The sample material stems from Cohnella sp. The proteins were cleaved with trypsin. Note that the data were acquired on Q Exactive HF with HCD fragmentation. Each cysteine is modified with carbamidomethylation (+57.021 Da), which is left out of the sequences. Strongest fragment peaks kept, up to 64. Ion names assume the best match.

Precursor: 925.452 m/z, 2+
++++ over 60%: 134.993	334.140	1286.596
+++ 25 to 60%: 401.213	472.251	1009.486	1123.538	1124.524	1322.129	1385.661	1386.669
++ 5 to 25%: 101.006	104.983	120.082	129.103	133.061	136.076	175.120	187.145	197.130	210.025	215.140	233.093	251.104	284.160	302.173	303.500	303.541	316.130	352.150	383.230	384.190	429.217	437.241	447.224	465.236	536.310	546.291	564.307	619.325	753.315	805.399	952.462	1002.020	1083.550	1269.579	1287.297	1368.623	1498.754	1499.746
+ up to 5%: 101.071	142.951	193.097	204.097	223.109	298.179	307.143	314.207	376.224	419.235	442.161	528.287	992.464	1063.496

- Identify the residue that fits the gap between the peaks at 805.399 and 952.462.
  Gap: 147.063 | Match: phenylalanine (F) | Residue mass: 147.068

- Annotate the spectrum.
  1286.596 y10 | 334.140 b3-H2O | 401.213 y3 | 1123.538 y9 | 1386.669 y11 iso1 | 1385.661 y11 | 1009.486 y8 | 472.251 y4 | 136.076 immonium Y | 447.224 b4-H2O | 352.150 b3 | 805.399 y6 | 619.325 y5 | 465.236 b4 | 175.120 y1 | 215.140 int. TL | 302.173 int. STL | 952.462 y7 | 437.241 a4 | 120.082 immonium F | 187.145 int. TL-CO | 233.093 b2-H2O | 284.160 int. STL-H2O | 197.130 int. TL-H2O | 1499.746 y12 iso1 | 536.310 a5 | 1269.579 y10-NH3 | 251.104 b2 | 546.291 b5-H2O | 1368.623 y11-NH3 | 1498.754 y12 | 564.307 b5 | 384.190 y3-NH3 | 992.464 y8-NH3 | 376.224 int. LVY | 314.207 int. TLV | 223.109 a2

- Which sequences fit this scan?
    YSTLVYNGFWFAPER, 99%

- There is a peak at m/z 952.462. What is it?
  The ion y7 gives the peak at m/z 952.462; it corresponds to the last 7 residues (FWFAPER), charge 1+.